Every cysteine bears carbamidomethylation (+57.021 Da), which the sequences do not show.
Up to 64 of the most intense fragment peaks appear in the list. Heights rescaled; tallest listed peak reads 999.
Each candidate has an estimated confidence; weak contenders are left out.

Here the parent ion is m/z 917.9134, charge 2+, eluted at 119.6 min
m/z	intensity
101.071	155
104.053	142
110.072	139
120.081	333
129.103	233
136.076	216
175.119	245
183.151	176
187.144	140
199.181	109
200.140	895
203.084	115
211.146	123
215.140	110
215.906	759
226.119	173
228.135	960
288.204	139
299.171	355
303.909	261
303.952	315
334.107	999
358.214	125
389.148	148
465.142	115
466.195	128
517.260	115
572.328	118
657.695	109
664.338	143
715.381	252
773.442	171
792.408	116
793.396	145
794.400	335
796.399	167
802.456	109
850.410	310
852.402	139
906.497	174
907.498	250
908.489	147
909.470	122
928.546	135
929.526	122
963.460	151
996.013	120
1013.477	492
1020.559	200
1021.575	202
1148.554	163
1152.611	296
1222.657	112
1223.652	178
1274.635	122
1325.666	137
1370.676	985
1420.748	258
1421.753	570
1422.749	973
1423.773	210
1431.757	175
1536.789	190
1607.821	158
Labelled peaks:
* 175.119 = y1
* 288.204 = y2
* 664.338 = y5
* 850.410 = y6
* 1013.477 = y7
* 1370.676 = y10
* 334.107 = b3
* 465.142 = b4
* 358.214 = internal PFL
* 104.053 = imm. M
* 120.081 = imm. F
* 136.076 = imm. Y
Likeliest peptide: ADM(ox)MPFLYWNMMLR [98%]
Precursor mass error: +2.6 ppm; Explained intensity: 26%; Bond coverage: 7 of 13; Source protein: Sulfide:quinone oxidoreductase, mitochondrial (Sqor, Q9R112); Position in protein: 419-432; Protein's organism: Mus musculus; Measured neutral mass: 1833.812 Da; Order not shown by the fragments: A1-M3, P5-L7, N10-M12

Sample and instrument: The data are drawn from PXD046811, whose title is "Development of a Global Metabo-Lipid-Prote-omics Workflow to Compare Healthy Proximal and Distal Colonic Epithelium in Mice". Biological source: Mus musculus. Sample conditions: genotype: wild type; health: healthy. Digest: trypsin. Precursors were fragmented using HCD; instrument: Q Exactive HF-X.